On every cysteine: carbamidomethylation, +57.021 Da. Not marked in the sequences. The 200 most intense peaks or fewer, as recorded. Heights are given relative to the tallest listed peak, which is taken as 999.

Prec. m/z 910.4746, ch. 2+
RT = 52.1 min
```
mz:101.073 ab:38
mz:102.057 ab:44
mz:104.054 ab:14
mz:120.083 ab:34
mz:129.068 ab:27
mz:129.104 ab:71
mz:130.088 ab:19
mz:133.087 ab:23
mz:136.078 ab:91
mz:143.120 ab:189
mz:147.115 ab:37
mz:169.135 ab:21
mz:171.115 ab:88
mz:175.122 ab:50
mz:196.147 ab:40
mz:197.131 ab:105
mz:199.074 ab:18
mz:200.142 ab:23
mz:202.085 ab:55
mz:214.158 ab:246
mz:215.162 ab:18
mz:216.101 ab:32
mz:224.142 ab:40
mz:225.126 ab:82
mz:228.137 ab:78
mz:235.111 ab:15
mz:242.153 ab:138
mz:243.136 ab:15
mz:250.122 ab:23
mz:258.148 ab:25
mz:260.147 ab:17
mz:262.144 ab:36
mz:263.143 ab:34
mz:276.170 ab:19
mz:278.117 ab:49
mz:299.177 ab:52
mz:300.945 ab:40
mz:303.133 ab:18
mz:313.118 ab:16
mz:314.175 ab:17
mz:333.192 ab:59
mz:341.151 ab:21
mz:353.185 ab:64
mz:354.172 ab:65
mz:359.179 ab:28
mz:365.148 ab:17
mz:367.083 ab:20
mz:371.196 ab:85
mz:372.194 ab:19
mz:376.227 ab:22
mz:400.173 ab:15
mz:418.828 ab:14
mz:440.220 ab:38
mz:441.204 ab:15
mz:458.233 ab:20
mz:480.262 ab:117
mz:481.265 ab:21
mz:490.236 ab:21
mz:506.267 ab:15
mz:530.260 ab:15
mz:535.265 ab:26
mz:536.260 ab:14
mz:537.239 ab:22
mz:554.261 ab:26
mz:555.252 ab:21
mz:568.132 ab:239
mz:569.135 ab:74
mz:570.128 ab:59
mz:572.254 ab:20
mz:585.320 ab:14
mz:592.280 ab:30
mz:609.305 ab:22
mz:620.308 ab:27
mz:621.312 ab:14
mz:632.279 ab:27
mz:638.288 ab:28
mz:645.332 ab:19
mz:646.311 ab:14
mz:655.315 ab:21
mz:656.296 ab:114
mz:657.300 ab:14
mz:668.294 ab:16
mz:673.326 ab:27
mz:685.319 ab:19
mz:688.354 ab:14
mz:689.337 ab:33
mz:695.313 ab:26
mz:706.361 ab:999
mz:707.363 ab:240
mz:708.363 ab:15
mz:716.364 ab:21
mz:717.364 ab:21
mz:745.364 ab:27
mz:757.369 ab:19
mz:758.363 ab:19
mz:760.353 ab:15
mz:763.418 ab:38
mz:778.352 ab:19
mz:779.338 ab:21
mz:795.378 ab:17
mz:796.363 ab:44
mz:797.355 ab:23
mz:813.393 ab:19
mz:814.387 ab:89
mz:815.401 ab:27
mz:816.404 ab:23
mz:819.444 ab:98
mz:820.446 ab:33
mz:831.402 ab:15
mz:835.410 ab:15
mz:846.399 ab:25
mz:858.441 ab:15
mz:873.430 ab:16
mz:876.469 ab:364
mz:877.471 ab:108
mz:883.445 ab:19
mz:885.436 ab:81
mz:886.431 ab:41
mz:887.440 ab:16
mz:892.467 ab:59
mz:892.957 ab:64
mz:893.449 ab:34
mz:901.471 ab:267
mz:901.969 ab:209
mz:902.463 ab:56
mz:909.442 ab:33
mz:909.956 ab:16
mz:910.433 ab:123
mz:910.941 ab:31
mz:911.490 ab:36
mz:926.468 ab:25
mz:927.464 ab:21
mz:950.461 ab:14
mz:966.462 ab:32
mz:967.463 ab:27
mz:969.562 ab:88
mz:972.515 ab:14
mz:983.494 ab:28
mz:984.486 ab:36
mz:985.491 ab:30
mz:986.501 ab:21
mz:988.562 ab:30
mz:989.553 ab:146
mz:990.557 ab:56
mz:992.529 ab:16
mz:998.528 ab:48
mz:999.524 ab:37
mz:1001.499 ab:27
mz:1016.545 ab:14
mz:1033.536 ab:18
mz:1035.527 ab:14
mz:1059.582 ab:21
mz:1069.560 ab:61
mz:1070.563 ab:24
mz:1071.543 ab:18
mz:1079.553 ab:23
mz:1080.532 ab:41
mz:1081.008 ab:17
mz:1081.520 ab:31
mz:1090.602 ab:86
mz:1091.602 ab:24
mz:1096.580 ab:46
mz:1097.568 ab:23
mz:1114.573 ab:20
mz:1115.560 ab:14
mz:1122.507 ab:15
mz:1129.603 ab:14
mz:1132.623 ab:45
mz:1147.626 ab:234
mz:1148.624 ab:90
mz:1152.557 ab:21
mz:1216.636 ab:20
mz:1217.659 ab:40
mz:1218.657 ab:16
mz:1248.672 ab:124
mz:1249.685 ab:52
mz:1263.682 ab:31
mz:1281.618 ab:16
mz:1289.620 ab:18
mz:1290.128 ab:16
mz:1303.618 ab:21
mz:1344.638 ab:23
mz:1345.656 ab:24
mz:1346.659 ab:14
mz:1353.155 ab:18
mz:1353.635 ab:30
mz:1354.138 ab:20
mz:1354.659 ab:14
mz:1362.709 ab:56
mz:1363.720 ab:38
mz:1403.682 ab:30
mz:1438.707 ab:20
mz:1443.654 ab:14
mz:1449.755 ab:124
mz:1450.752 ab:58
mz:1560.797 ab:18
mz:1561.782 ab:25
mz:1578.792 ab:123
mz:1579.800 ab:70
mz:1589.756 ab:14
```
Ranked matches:
1) QIESNTGTLGIPEFGTR: 99%
Modified residues: none | Theoretical neutral mass: 1818.9112 Da | Mass error: +12.9 ppm | Observed mass: 1818.935 Da
Annotation: y6 = 706.36, y8 = 876.47, precursor-H2O(2+) = 901.47, a2 = 214.16, y6 isotope = 707.36, y11 = 1147.63, precursor-H2O(2+) isotope = 901.97, internal LG-CO = 143.12, y9 = 989.55, b2 = 242.15, y12 = 1248.67, y14 = 1449.76, y15 = 1578.79, y4 = 480.26, b6-NH3 = 656.30, y8 isotope = 877.47, y7 = 819.44, y11 isotope = 1148.62, internal LG = 171.12, y10 = 1090.60, b3 = 371.20, b2-NH3 = 225.13, y15 isotope = 1579.80, b3-NH3 = 354.17, b3-H2O = 353.19, y3 = 333.19, y14 isotope = 1450.75, y13 = 1362.71, y9 isotope = 990.56, precursor-H2O(2+) 2nd isotope = 902.46, internal SN = 202.09, y12 isotope = 1249.69, y1 = 175.12, b11-H2O = 1096.58, imm(E) = 102.06, b2-H2O = 224.14, y13 isotope = 1363.72, a1 = 101.07, b4-H2O = 440.22, imm(F) = 120.08, y6-NH3 = 689.34, y7 isotope = 820.45, internal NT = 216.10, y5-NH3 = 592.28, b10-H2O = 983.49, b6 = 673.33, b10 = 1001.50, b5-H2O = 554.26, b9-H2O = 926.47, y15-NH3 = 1561.78, y10 isotope = 1091.60, b11-NH3 = 1097.57, y5 = 609.31, b9-H2O isotope = 927.46, b5-NH3 = 555.25, b6-H2O = 655.32, y4 isotope = 481.27, b4 = 458.23, y2 = 276.17, a6 = 645.33, internal SNT = 303.13, y15-H2O = 1560.80, a2 isotope = 215.16, b8 = 831.40, y6 2nd isotope = 708.36, internal IE = 243.14, b4-NH3 = 441.20, y6-H2O = 688.35, b6-NH3 isotope = 657.30

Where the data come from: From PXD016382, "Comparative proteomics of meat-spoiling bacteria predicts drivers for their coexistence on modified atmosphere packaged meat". The sample: material: bacterial cells; medium: meat simulation medium; time: exponential growth phase. Digestion was done with trypsin. Fragment spectra were generated by HCD and measured on Q Exactive HF-X.